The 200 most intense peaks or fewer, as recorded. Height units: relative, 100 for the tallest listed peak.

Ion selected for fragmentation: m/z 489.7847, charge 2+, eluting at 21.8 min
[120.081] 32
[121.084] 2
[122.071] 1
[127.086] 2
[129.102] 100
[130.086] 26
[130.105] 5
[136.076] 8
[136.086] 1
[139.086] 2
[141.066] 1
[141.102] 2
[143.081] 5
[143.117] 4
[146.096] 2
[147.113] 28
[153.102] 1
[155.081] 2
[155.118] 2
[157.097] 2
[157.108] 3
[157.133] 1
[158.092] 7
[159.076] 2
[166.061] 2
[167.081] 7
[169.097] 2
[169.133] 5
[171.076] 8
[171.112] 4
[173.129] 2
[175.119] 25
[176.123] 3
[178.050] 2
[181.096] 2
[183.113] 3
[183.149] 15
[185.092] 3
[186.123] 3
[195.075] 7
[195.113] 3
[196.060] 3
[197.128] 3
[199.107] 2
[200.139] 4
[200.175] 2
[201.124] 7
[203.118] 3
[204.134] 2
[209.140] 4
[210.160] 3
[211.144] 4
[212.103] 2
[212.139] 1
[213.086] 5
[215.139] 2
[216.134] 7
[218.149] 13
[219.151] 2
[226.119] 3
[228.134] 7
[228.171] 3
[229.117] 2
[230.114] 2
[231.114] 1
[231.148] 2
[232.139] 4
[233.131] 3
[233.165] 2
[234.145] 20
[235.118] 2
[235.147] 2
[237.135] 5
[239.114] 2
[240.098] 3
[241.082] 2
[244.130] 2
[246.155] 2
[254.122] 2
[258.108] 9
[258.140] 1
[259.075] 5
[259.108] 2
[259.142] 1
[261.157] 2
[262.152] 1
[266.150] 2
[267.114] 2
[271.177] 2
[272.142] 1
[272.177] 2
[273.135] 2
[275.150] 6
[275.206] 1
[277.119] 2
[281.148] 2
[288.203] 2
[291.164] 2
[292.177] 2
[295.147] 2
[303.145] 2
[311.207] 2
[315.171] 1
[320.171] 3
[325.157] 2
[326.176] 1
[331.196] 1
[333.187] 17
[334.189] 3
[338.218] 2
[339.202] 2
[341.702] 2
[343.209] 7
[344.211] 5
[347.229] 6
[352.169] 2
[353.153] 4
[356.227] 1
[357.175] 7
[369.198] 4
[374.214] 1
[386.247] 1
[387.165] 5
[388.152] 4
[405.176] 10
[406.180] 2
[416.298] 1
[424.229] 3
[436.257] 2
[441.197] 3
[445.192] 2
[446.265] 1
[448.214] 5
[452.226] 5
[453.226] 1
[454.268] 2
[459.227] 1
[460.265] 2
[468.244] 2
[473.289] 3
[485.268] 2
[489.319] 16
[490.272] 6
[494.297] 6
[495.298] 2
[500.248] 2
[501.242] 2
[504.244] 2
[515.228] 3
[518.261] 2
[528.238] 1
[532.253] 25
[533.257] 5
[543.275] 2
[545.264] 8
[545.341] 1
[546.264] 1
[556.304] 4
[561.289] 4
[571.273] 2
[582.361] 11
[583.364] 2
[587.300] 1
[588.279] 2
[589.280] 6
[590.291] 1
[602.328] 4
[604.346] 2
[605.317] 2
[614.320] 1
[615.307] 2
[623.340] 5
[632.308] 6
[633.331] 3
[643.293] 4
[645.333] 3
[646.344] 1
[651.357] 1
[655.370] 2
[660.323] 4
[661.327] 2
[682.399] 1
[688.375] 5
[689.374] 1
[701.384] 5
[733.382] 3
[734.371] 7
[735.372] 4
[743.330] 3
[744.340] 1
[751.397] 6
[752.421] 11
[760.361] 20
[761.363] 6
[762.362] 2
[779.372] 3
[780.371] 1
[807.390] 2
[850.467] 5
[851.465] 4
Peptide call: KVQEFLSK
Confidence: very high, 99%
Calculated mass: 977.5546 Da
Error: +0.3 ppm
Intensity explained: 35%
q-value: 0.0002
Source protein: DNA 3'-5' helicase (PMI2477, B4EWU4)
Location: 29-36
Species: Proteus mirabilis
Order not shown by the fragments: none
Explained peaks:
* 147.11 = y1
* 234.15 = y2
* 347.23 = y3
* 494.30 = y4
* 623.34 = y5
* 751.40 = y6
* 850.47 = y7
* 228.17 = b2
* 356.23 = b3
* 485.27 = b4
* 129.10 = y1-H2O
* 130.09 = y1-NH3
* 216.13 = y2-H2O
* 733.38 = y6-H2O
* 734.37 = y6-NH3
* 210.16 = b2-H2O
* 211.14 = b2-NH3
* 338.22 = b3-H2O
* 339.20 = b3-NH3
* 468.24 = b4-NH3
* 615.31 = b5-NH3
* 200.18 = a2
* 357.18 = VQE internal
* 387.17 = QEF-H2O internal
* 405.18 = QEF internal
* 504.24 = VQEF internal
* 518.26 = QEFL internal
* 120.08 = imm F
* 121.08 = imm F M+1
* 130.11 = y1-H2O M+1
* 235.15 = y2 M+1
* 406.18 = QEF internal M+1
* 495.30 = y4 M+1
* 735.37 = y6-NH3 M+1
* 851.47 = y7 M+1
Further peaks fit a co-eluting peptide: GGTHVHVFSPDGTR/3 at m/z 489.58, with y1 175.12, y3 333.19, y4 448.21, b5 452.23, y5 545.26, b6 589.28, y7 779.37

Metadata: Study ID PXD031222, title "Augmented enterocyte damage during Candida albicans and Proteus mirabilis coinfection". Species listed for the study: Candida albicans and Proteus mirabilis HI4320. Sample details: strain: HI4320; medium: KBM cell culture medium; treatment: none (unconditioned medium); time: 5 h. The protease used was trypsin. MS instrument: Q Exactive HF.